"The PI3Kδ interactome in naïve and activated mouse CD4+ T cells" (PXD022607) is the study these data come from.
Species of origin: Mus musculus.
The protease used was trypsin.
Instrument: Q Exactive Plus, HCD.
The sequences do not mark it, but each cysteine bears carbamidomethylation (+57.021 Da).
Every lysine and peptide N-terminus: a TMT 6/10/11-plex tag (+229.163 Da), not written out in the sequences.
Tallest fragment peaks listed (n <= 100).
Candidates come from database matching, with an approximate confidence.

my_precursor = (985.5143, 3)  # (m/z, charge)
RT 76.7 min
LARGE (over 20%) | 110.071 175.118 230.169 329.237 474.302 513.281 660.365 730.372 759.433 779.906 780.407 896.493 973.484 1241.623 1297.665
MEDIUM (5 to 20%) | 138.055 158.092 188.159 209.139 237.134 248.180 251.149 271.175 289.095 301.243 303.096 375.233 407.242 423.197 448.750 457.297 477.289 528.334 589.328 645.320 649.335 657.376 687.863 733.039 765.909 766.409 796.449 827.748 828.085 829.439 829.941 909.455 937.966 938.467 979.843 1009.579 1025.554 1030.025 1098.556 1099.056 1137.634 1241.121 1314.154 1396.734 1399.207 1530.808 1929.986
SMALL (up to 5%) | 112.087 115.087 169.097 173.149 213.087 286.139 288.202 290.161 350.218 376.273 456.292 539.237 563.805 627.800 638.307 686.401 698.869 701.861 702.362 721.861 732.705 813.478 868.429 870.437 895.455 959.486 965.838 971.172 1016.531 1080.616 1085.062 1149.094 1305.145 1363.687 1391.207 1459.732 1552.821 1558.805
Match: VQAERPDTM[Dioxidation]LGVVCGALHVADVSLR (highly likely, 90%)
Elemental formula: C122[13C]4H213N36[15N]O40S2
Calculated monoisotopic mass: 2953.5317 Da
Explained intensity: 83%
Neutral mass: 2953.521 Da
Stretches of unproven order: P6-D7
Identified fragments: 110.071 imm H, 112.087 imm R-NH3, 158.092 y1-NH3, 175.118 y1, 209.139 internal-HV-CO, 213.087 internal-PD, 230.169 intact tag, 237.134 internal-HV, 251.149 internal-LH, 271.175 y2-NH3, 286.139 internal-VAD, 288.202 y2, 289.095 internal-CGA, 301.243 a1, 329.237 b1, 350.218 internal-LHV, 375.233 y3, 407.242 b5++, 423.197 internal-HVAD, 448.750 y8++, 456.292 y4-H2O, 457.297 b2, 474.302 y4, 513.281 b7++, 528.334 b3, 563.805 b8++, 589.328 y5, 645.320 b9++, 649.335 y12++, 657.376 b4, 660.365 y6, 698.869 y13++, 701.861 b10++, 702.362 b10++ isotope, 721.861 b11-NH3++, 730.372 b11++, 759.433 y7, 779.906 b12++, 780.407 b12++ isotope, 796.449 b5-NH3, 813.478 b5, 829.439 b13++, 829.941 b13++ isotope, 896.493 y8, 909.455 b14++, 937.966 b15++, 938.467 b15++ isotope, 973.484 b16++, 979.843 precursor-NH3+++, 1009.579 y9, 1025.554 b7, 1030.025 b17++, 1080.616 y10, 1098.556 b18++, 1099.056 b18++ isotope, 1137.634 y11, 1241.121 b21++, 1241.623 b21++ isotope, 1297.665 y12, 1305.145 y24-NH3++, 1396.734 y13, 1459.732 b11, 1530.808 a12, 1552.821 y15, 1558.805 b12, 1929.986 y18